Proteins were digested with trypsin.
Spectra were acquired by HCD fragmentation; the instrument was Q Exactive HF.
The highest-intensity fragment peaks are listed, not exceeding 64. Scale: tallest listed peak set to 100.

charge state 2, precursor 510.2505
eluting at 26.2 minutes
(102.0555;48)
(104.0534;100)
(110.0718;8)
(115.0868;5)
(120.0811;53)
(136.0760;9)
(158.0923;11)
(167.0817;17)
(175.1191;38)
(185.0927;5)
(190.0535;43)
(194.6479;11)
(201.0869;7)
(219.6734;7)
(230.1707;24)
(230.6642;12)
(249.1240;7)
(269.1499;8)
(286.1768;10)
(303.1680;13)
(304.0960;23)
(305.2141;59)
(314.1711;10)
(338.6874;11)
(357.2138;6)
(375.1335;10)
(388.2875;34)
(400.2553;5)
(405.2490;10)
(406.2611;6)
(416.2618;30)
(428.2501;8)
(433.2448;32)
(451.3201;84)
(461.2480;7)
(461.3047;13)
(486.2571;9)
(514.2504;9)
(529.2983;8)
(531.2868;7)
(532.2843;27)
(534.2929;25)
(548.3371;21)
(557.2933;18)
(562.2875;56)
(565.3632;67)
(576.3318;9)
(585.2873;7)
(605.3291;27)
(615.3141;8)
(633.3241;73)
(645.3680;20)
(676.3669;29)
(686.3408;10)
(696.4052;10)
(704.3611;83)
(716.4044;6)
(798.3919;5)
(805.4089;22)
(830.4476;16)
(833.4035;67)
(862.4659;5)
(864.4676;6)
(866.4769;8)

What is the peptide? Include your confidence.
(ac)-M(ox)NALAATNR
ID confidence: confident, 99%

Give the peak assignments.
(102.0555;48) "unknown"
(104.0534;100) "Imm-M"
(110.0718;8) "unknown"
(115.0868;5) "unknown"
(120.0811;53) "unknown"
(136.0760;9) "unknown"
(158.0923;11) "y1-17"
(167.0817;17) "unknown"
(175.1191;38) "y1"
(185.0927;5) "unknown"
(190.0535;43) "b1"
(194.6479;11) "unknown"
(201.0869;7) "unknown"
(219.6734;7) "unknown"
(230.1707;24) "unknown"
(230.6642;12) "unknown"
(249.1240;7) "unknown"
(269.1499;8) "unknown"
(286.1768;10) "unknown"
(303.1680;13) "unknown"
(304.0960;23) "b2"
(305.2141;59) "unknown"
(314.1711;10) "unknown"
(338.6874;11) "unknown"
(357.2138;6) "int LAAT"
(375.1335;10) "b3"
(388.2875;34) "unknown"
(400.2553;5) "unknown"
(405.2490;10) "unknown"
(406.2611;6) "unknown"
(416.2618;30) "unknown"
(428.2501;8) "unknown"
(433.2448;32) "unknown"
(451.3201;84) "unknown"
(461.2480;7) "y4"
(461.3047;13) "unknown"
(486.2571;9) "unknown"
(514.2504;9) "unknown"
(529.2983;8) "unknown"
(531.2868;7) "unknown"
(532.2843;27) "y5"
(534.2929;25) "unknown"
(548.3371;21) "unknown"
(557.2933;18) "unknown"
(562.2875;56) "unknown"
(565.3632;67) "unknown"
(576.3318;9) "unknown"
(585.2873;7) "unknown"
(605.3291;27) "unknown"
(615.3141;8) "unknown"
(633.3241;73) "unknown"
(645.3680;20) "y6"
(676.3669;29) "unknown"
(686.3408;10) "unknown"
(696.4052;10) "unknown"
(704.3611;83) "unknown"
(716.4044;6) "y7"
(798.3919;5) "unknown"
(805.4089;22) "unknown"
(830.4476;16) "y8"
(833.4035;67) "unknown"
(862.4659;5) "unknown"
(864.4676;6) "unknown"
(866.4769;8) "unknown"

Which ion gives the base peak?
The peak at m/z 104.0534 comes from Imm-M, that is, the immonium ion of methionine.

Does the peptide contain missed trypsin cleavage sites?
No site was missed.

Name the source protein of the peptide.
Glutamate dehydrogenase 1 (GDH1, Q43314), residues 1 to 9; the same sequence is also encoded elsewhere (other genes: 9).